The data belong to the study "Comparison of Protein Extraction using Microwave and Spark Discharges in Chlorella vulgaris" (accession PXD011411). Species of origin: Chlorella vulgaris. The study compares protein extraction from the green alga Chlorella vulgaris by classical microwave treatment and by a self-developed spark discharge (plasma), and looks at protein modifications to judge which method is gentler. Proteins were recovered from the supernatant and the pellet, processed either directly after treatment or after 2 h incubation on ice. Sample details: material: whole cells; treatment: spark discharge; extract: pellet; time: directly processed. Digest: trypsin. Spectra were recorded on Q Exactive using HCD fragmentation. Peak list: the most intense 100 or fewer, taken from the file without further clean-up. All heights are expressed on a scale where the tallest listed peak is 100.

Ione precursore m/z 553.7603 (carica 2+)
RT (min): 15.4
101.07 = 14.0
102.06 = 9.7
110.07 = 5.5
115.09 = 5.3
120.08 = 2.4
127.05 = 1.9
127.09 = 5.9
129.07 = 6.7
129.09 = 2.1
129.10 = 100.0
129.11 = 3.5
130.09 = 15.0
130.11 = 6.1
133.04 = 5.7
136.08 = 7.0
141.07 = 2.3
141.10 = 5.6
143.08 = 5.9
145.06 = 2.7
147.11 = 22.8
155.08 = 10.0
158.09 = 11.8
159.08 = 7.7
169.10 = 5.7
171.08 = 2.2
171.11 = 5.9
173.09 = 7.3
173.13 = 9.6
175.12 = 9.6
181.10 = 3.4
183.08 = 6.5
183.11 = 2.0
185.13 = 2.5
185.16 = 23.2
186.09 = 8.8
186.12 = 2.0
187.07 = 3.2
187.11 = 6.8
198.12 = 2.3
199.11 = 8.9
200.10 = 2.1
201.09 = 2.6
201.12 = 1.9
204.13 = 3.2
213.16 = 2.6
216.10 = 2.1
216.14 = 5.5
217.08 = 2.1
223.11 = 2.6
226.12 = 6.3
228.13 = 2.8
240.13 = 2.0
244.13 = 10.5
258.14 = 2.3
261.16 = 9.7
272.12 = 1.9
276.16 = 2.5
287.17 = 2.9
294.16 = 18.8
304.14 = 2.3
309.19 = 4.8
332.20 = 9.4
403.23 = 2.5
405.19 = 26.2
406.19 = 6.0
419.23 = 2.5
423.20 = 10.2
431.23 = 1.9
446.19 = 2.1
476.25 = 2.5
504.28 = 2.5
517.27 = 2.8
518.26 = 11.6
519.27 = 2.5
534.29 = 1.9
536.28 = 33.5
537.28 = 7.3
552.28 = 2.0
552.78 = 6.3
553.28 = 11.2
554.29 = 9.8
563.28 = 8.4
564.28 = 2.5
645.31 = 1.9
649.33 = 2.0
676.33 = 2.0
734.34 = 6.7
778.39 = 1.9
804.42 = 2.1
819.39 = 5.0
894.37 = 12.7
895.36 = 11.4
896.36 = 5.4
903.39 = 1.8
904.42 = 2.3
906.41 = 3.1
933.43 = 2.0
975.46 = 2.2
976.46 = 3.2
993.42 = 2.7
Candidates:
* IVC[Carbamidomethyl]DDTANAK, probability 98%
PTMs: carbamidomethylation on C3; Formula: C44H75N13O18S; Monoisotopic mass: 1105.5074 Da; Matched intensity: 32%; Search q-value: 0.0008; From protein: Glutathione S-transferase (D9Q98_006991, A0A9D4TJ90); Position in protein: 84-93; Taxon: Chlorella vulgaris
Peak annotations: y1-H2O 129.10; y1-NH3 130.09; y1-H2O isotope 130.11; imm C(cam) 133.04; y1 147.11; a2 185.16; y2-NH3 201.12; b2 213.16; y5-NH3 2+ 244.13; y3 332.20; y4 403.23; y5 504.28; y7 734.34; y8 894.37; y9 993.42